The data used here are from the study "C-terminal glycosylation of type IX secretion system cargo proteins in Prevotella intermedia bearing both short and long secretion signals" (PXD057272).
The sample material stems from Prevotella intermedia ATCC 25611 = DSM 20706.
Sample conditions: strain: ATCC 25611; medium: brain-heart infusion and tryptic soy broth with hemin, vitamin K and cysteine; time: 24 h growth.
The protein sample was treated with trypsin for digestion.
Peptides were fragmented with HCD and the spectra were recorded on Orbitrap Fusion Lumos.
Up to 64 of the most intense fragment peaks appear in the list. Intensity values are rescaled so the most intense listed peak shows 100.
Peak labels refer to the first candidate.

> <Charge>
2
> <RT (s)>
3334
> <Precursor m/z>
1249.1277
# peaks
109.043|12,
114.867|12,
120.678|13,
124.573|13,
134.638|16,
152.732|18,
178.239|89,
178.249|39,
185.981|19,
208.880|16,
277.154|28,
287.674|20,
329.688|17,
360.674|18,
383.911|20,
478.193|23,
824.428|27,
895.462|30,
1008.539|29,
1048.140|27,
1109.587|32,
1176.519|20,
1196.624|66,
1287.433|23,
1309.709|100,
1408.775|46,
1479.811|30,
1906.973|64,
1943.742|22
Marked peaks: 824.428: y7 | 895.462: y8 | 1008.539: y9 | 1109.587: y10 | 1196.624: y11 | 1309.709: y12 | 1408.775: y13 | 1479.811: y14 | 1906.973: y18 | 277.154: b2 | 478.193: YAQD internal
Likeliest peptide: IYAQDPSNEAVLSTLASTYNALR 90%
Molecular formula: C109H173N29O38 | Theoretical neutral mass: 2496.2496 Da | Precursor error: -3.5 ppm | Explained intensity: 53% | Observed mass: 2496.241 Da | Peptide ends: one end was not made by the enzyme